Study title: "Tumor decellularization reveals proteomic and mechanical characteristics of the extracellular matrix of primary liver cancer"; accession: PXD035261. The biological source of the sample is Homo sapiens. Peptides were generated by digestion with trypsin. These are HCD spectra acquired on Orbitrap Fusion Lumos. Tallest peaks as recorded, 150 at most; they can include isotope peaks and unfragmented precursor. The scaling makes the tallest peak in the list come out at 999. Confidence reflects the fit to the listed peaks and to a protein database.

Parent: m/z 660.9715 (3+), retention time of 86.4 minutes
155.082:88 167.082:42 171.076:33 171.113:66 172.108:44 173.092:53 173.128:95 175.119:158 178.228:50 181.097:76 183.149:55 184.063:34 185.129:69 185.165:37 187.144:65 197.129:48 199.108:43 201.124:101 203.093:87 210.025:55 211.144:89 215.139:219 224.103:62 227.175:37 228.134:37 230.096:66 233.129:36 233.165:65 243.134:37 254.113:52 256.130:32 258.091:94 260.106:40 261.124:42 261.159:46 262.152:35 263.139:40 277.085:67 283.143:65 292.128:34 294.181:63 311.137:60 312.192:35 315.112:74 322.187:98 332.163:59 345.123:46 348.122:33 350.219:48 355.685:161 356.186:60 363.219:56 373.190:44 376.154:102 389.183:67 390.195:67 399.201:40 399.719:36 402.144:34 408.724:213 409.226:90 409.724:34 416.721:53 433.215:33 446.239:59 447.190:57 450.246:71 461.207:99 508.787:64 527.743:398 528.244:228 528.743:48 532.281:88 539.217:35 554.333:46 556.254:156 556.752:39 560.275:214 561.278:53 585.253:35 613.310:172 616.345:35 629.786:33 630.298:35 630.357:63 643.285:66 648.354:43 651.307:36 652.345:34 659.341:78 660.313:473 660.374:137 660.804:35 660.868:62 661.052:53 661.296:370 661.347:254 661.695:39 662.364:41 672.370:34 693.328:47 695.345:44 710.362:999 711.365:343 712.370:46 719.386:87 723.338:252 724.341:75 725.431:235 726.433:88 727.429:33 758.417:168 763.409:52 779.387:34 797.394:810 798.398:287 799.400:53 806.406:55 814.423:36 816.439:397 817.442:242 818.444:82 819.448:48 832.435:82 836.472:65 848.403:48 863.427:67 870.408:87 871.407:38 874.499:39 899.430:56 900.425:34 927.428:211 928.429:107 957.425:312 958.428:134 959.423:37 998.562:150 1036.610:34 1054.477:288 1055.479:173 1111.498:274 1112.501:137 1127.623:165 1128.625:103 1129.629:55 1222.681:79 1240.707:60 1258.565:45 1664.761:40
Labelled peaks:
* 175.119 = y1
* 322.187 = y2
* 450.246 = y3
* 613.310 = y4
* 710.362 = y5
* 355.685 = y5^2
* 797.394 = y6
* 399.201 = y6^2
* 957.425 = y7
* 1054.477 = y8
* 527.743 = y8^2
* 1111.498 = y9
* 556.254 = y9^2
* 1258.565 = y10
* 629.786 = y10^2
* 185.129 = b2
* 332.163 = b3
* 461.207 = b4
* 560.275 = b5
* 723.338 = b6
* 870.408 = b7
* 927.428 = b8
* 433.215 = y3-NH3
* 693.328 = y5-NH3
* 779.387 = y6-H2O
* 390.195 = y6-H2O^2
* 659.341 = b6-CH4SO
* 806.406 = b7-CH4SO
* 863.427 = b8-CH4SO
* 532.281 = a5
* 695.345 = a6
* 899.430 = a8
* 155.082 = internal-GP
* 230.096 = internal-PC[Carbamidomethyl]-CO
* 233.129 = internal-PY-CO
* 258.091 = internal-PC[Carbamidomethyl]
* 261.124 = internal-PY
* 263.139 = internal-VY
* 277.085 = internal-M[Oxidation]E
* 283.143 = internal-YF-CO
* 292.128 = internal-YQ
* 311.137 = internal-YF
* 315.112 = internal-GPC[Carbamidomethyl]
* 345.123 = internal-PC[Carbamidomethyl]S
* 348.122 = internal-AM[Oxidation]E
* 376.154 = internal-M[Oxidation]EV
* 389.183 = internal-PYQ
* 402.144 = internal-GPC[Carbamidomethyl]S
* 447.190 = internal-AM[Oxidation]EV
* 539.217 = internal-M[Oxidation]EVY
* 356.186 = y5^2 13C
* 528.244 = y8^2 13C
* 528.743 = y8^2 13C2
* 556.752 = y9^2 13C
* 561.278 = b5 13C
* 711.365 = y5 13C
* 712.370 = y5 13C2
* 724.341 = b6 13C
* 798.398 = y6 13C
* 799.400 = y6 13C2
* 871.407 = b7 13C
* 928.429 = b8 13C
* 958.428 = y7 13C
* 959.423 = y7 13C2
* 1055.479 = y8 13C
* 1112.501 = y9 13C
Putative IDs:
1. LAM[Oxidation]EVYFGPC[Carbamidomethyl]SPYQFR, 0.99
Modified residues: oxidation on M3 and carbamidomethylation on C10
Chemical formula: C91H129N21O25S2
Calculated mass: 1979.8910 Da
Explained intensity: 55%
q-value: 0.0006
Protein match: Flavin-containing monooxygenase 3 (FMO3, P31513)
Location: 457-472
Taxon: Homo sapiens
Precursor neutral mass: 1979.893 Da